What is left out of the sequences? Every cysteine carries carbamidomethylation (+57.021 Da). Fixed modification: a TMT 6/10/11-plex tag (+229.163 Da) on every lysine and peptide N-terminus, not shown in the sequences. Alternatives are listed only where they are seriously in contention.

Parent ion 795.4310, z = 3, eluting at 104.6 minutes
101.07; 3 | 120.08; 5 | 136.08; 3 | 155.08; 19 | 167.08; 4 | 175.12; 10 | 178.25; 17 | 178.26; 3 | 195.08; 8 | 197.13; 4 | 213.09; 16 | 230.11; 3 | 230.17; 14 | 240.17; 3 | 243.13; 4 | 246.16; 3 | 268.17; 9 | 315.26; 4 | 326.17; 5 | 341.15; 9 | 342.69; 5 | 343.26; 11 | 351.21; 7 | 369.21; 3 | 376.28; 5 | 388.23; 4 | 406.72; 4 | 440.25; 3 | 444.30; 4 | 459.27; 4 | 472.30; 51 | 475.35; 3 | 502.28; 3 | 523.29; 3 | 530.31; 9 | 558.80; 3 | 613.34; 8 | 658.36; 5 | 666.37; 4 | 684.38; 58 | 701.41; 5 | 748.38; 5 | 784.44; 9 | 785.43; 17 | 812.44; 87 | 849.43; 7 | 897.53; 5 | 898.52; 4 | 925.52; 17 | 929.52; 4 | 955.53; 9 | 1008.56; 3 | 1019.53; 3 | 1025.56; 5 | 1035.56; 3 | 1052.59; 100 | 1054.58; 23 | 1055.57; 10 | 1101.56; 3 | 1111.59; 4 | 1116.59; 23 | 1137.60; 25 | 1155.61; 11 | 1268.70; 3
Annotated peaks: Imm-Q (101.07); PG internal (155.08); y1 (175.12); PD internal (213.09); intact tag (230.17); IE internal (243.13); y2 (246.16); IPG internal (268.17); a1 (315.26); PDQ internal (341.15); b1 (343.26); TIPG internal (369.21); y4 (388.23); PGITA internal (440.25); a2 (444.30); y5 (459.27); b2 (472.30); y6 (530.31); y12(2+) (558.80); y7-CH4SO (613.34); b4-H2O (666.37); b4 (684.38); y8 (748.38); a5 (784.44); y9-CH4SO (785.43); b5 (812.44); y9 (849.43); a6 (897.53); y10-CH4SO (898.52); b6 (925.52); y11-CH4SO (955.53); y11 (1019.53); y12-CH4SO (1052.59); y12 (1116.59); b8-H2O (1137.60); b8 (1155.61); b9 (1268.70)
Assignment: LEPDQIETIPGITAM(ox)AAAAAR
P(correct): 0.99
Calculated monoisotopic mass: 2383.2620 Da
Cleavages seen: 15 of 20
Protein: Precorrin-2 C20-methyltransferase (Dhaf_1297, B8G235)
Protein positions: 136-156
Protein's organism: Desulfitobacterium hafniense
Stretches of unproven order: P3-D4, E7-T8, G11-I12, A14-M15

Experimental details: Biological source: Desulfitobacterium hafniense DCB-2. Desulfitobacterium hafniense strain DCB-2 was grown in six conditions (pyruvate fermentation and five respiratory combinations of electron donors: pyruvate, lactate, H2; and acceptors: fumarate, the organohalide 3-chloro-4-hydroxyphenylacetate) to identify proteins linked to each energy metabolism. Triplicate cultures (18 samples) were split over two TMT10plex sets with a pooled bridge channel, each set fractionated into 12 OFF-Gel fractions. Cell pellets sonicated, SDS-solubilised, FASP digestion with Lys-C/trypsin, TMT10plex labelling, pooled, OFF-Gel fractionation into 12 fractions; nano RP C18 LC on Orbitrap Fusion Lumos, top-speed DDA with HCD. Sample conditions: strain: DCB-2; material: cells; extract: OFF-Gel peptide fraction; fraction: 01. Proteins were subjected to digestion with trypsin. Instrument: Orbitrap Fusion Lumos (fragmentation by HCD).